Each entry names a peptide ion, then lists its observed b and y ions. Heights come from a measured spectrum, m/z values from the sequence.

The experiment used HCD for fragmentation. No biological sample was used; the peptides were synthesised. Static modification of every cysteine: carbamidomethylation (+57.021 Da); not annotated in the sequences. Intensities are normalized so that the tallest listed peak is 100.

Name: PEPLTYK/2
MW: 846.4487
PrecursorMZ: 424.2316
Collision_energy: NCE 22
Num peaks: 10
147.113 4 y1
227.103 46 b2
310.176 3 y2
311.184 7 y5 2+
411.224 5 y3
524.308 2 y4
538.287 1 b5
621.361 100 y5
701.350 1 b6
750.403 9 y6

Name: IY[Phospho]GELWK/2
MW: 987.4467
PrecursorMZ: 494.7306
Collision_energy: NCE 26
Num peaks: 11
147.113 36 y1
333.192 24 y2
357.121 41 b2
414.142 4 b3
446.276 13 y3
543.185 36 b4
575.319 2 y4
632.340 68 y5
656.269 21 b5
842.348 7 b6
875.370 100 y6

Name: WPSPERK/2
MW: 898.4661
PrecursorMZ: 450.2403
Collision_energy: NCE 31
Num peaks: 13
147.113 15 y1
265.158 6 y4 2+
284.139 9 b2
303.214 8 y2
308.674 10 y5 2+
357.201 55 y6 2+
371.171 7 b3
377.188 2 b6 2+
432.257 3 y3
529.309 50 y4
616.341 58 y5
713.394 100 y6
753.368 2 b6